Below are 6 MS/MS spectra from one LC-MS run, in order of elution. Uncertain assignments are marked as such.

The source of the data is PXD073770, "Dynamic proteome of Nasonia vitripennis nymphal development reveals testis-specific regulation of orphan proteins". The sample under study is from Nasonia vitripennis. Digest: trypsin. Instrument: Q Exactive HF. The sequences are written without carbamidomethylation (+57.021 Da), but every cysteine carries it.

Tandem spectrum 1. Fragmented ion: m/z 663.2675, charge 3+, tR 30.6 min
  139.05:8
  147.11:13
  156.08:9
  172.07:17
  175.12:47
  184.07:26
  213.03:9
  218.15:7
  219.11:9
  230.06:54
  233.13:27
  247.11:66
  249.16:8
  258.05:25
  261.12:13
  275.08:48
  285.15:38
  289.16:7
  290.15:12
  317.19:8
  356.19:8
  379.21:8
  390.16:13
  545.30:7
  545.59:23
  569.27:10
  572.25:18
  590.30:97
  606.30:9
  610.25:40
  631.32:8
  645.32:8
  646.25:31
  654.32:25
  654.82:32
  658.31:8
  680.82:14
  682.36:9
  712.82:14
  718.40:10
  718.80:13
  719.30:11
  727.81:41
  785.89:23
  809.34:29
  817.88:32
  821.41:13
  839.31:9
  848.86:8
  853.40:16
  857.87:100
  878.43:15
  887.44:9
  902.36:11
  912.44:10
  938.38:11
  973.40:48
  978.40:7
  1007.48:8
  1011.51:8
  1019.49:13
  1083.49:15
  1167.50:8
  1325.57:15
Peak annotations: -
Top candidate: unassigned
Several fragments fit a peptide of similar m/z: NGLAPLHM(+15.99)ASQGDHIDAAR (3+, m/z 663.99): b2 = 172.07; y1 = 175.12; b3 = 285.15; y3 = 317.19; b4 = 356.19; y5 = 545.30; y6 = 682.36

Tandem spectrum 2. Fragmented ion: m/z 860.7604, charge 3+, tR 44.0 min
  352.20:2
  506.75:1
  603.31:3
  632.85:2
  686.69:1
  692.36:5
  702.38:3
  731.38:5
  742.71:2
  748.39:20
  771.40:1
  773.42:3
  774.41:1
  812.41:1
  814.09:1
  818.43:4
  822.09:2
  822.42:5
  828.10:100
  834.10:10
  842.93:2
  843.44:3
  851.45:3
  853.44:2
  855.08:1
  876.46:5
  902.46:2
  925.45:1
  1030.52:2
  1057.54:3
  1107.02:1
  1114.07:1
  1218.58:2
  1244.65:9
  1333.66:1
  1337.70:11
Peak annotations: -
Top candidate: not identified

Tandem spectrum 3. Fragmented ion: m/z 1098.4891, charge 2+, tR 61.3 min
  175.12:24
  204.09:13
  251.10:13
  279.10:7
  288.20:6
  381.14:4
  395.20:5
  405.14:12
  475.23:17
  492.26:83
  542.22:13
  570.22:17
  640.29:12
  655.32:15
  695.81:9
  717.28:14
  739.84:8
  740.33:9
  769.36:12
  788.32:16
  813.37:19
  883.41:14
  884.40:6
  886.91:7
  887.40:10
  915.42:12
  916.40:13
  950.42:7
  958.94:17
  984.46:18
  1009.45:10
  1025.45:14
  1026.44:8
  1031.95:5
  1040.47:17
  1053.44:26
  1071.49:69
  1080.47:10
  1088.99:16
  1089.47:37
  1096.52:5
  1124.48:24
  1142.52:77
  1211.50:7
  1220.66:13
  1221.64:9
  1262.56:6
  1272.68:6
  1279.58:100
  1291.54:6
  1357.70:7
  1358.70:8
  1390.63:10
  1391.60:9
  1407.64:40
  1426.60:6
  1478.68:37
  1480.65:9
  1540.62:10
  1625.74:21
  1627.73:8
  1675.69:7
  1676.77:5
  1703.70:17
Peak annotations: -
Top candidate: unknown

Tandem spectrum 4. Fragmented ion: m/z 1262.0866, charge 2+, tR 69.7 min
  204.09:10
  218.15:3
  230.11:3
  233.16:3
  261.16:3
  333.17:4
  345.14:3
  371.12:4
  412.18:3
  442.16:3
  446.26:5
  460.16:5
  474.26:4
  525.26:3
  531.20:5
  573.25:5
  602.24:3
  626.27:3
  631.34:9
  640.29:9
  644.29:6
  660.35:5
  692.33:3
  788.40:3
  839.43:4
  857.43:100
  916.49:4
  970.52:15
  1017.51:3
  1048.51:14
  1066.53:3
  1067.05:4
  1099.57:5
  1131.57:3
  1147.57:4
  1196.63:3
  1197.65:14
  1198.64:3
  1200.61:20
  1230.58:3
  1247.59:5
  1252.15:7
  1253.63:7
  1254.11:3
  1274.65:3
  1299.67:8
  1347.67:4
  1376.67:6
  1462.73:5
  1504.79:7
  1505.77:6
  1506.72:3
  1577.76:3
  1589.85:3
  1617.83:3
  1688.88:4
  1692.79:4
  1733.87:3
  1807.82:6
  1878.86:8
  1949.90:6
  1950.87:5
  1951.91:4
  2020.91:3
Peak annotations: -
Top candidate: not identified

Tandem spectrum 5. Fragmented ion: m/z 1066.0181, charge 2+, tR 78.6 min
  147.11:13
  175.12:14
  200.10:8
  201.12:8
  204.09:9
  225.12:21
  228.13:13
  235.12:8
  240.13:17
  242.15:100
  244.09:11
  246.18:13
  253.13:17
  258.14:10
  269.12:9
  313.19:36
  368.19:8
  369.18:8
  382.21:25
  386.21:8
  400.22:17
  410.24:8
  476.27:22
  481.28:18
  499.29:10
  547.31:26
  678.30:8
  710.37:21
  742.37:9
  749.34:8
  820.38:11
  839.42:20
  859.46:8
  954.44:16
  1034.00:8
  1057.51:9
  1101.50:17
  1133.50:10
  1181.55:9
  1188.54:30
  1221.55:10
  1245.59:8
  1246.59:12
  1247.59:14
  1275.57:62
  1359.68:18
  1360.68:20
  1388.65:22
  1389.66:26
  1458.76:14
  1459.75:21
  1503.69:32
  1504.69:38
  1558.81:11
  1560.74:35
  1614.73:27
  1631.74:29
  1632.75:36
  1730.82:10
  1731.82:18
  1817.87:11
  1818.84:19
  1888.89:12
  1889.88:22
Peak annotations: -
Top candidate: unknown

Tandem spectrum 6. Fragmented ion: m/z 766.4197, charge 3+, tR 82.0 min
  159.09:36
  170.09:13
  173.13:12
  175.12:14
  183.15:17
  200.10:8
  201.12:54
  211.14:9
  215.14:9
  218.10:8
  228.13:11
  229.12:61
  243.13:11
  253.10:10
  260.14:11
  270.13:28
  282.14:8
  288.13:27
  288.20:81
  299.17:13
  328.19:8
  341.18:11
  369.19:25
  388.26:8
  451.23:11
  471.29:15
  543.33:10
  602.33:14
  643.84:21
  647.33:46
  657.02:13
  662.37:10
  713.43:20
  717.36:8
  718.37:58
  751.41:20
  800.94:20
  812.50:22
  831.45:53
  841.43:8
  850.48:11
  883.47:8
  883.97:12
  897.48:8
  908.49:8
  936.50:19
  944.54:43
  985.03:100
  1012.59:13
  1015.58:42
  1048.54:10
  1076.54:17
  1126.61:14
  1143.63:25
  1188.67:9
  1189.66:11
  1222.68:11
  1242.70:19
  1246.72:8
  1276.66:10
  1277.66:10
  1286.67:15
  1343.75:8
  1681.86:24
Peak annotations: -
Top candidate: not identified
Several fragments fit a peptide of similar m/z: WTVQALLAGSDQLK (2+, m/z 765.42): b2 = 288.13; y3 = 388.26; y6 = 647.33; y7 = 718.37; y8 = 831.45; y9 = 944.54; y10 = 1015.58; y11 = 1143.63; y12 = 1242.70; y13 = 1343.75